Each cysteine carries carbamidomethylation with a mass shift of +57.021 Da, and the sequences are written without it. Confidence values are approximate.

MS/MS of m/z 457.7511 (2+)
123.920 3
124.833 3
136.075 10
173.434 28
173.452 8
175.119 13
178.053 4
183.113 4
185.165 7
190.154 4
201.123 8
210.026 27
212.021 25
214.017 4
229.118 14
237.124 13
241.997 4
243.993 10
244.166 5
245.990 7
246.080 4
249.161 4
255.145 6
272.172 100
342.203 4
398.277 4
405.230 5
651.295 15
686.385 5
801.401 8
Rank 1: LDLVSDPR
Match confidence: 99%
PTMs: none; Elemental formula: C39H67N11O14; Monoisotopic mass: 913.4869 Da; Backbone bonds with an ion: 5 of 7; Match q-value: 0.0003; Protein: RIB43A-like with coiled-coils protein 1 (Ribc1, Q9D0B8); Protein positions: 4-11; Organism: Mus musculus; Stretches of unproven order: V4-D6
Peak annotations:
175.119	y1
201.123	a2
229.118	b2
255.145	y2-17
272.172	y2
342.203	b3
686.385	y6
801.401	y7

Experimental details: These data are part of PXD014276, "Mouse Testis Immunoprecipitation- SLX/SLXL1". This one is from Mus musculus. Conditions of this sample: material: testis lysate; treatment: SLX/SLXL1 antibody immunoprecipitation. Cleaved with trypsin. Fragmentation was carried out by HCD.